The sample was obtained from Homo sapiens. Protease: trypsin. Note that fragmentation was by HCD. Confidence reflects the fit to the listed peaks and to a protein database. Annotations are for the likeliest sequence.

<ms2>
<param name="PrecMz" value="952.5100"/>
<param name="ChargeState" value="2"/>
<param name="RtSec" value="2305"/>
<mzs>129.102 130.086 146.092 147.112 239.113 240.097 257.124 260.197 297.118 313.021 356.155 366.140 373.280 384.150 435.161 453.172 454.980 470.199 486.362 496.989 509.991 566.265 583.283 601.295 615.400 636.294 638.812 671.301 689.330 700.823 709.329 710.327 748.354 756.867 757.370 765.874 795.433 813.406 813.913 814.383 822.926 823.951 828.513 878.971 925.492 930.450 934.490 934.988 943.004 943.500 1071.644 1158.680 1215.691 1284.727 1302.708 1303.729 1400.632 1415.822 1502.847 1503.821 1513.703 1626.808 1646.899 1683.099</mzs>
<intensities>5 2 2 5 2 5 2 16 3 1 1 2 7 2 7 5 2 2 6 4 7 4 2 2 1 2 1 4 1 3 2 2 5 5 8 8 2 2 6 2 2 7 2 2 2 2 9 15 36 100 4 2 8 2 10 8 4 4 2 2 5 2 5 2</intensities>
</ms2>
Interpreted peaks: y1 = 147.112; y2 = 260.197; y3 = 373.280; y4 = 486.362; y5 = 615.400; y7 = 828.513; y9 = 1071.644; y10 = 1158.680; y11 = 1215.691; y12 = 1302.708; y13 = 1415.822; y14 = 1502.847; y15^2 = 795.433; y16 = 1646.899; y16^2 = 823.951; b2 = 257.124; b6 = 601.295; b14^2 = 709.329; b15^2 = 765.874; b17^2 = 878.971; y1-H2O = 129.102; y1-NH3 = 130.086; y12-H2O = 1284.727; b2-H2O = 239.113; b2-NH3 = 240.097; b3-NH3 = 297.118; b4-NH3 = 384.150; b5-H2O = 470.199; b6-H2O = 583.283; b7-NH3 = 671.301; b9-H2O = 814.383; b13-NH3^2 = 636.294; b14-NH3 = 1400.632; b14-NH3^2 = 700.823; b15-NH3 = 1513.703; b15-H2O^2 = 756.867; b15-NH3^2 = 757.370; b16-NH3 = 1626.808; b16-H2O^2 = 813.406; b16-NH3^2 = 813.913; precursor-H2O^2 = 943.004; precursor-NH3^2 = 943.500
Call: QQGSSLSGSKDNVELILK picked at isotope +1 - 90%
Molecular formula: C80H139N23O30; Share of listed intensity explained: 78%; Cleavages seen: 14 of 17; Measured neutral mass: 1903.005 Da (M+1 peak); Order taken from the database: K10-D11, N12-V13